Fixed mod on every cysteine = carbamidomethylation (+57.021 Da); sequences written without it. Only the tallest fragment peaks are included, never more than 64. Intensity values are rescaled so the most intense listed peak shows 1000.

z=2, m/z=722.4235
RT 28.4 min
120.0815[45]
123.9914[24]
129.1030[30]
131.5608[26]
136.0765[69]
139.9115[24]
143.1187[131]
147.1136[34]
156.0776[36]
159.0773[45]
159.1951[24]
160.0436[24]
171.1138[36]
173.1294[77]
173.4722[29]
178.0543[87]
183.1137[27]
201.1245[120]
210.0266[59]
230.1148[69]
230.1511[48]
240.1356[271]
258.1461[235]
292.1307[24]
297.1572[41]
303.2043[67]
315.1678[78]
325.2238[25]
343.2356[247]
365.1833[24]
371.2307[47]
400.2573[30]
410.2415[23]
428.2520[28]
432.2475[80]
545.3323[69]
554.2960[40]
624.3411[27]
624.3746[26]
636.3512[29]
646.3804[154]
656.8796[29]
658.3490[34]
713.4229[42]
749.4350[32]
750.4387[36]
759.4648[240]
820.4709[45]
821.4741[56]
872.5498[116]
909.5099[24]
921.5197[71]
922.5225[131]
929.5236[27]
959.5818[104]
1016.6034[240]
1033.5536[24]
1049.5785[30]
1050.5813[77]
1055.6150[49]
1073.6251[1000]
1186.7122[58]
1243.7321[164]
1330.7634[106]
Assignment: ISGIGGSILTIEGVK - confident, 99%
Mods: none; Calculated mass: 1442.8344 Da; Precursor error: -1.4 ppm; Backbone bonds with an ion: 13 of 14; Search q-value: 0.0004; Protein: UDP-N-acetylglucosamine 1-carboxyvinyltransferase (murA, A0A2C9CCM4); Location: 212-226; Precursor neutral mass: 1442.832 Da
Peak labels:
120.0815[45] unknown
123.9914[24] unknown
129.1030[30] y1-H2O
131.5608[26] unknown
136.0765[69] unknown
139.9115[24] unknown
143.1187[131] GI-CO internal
147.1136[34] y1
156.0776[36] unknown
159.0773[45] unknown
159.1951[24] unknown
160.0436[24] unknown
171.1138[36] GI internal
173.1294[77] a2
173.4722[29] unknown
178.0543[87] unknown
183.1137[27] b2-H2O
201.1245[120] b2
210.0266[59] unknown
230.1148[69] unknown
230.1511[48] a3
240.1356[271] b3-H2O
258.1461[235] b3
292.1307[24] unknown
297.1572[41] unknown
303.2043[67] y3
315.1678[78] SGIG internal
325.2238[25] unknown
343.2356[247] a4
365.1833[24] unknown
371.2307[47] b4
400.2573[30] a5
410.2415[23] b5-H2O
428.2520[28] b5
432.2475[80] y4
545.3323[69] y5
554.2960[40] b7-H2O
624.3411[27] unknown
624.3746[26] unknown
636.3512[29] unknown
646.3804[154] y6
656.8796[29] y14-H2O 2+
658.3490[34] unknown
713.4229[42] precursor-H2O 2+
749.4350[32] unknown
750.4387[36] unknown
759.4648[240] y7
820.4709[45] unknown
821.4741[56] unknown
872.5498[116] y8
909.5099[24] unknown
921.5197[71] unknown
922.5225[131] unknown
929.5236[27] unknown
959.5818[104] y9
1016.6034[240] y10
1033.5536[24] unknown
1049.5785[30] unknown
1050.5813[77] unknown
1055.6150[49] y11-H2O
1073.6251[1000] y11
1186.7122[58] y12
1243.7321[164] y13
1330.7634[106] y14

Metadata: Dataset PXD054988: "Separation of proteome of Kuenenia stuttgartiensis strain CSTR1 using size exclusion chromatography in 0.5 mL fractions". Source species: Candidatus Kuenenia stuttgartensis. Recorded for this sample: run type: fraction series; strain: CSTR1; material: cell extract; extract: size exclusion fraction F18 (0.5 mL); fraction: F18. Enzyme used for proteolysis: trypsin. The instrument in this experiment was Orbitrap Fusion; ions were fragmented by HCD.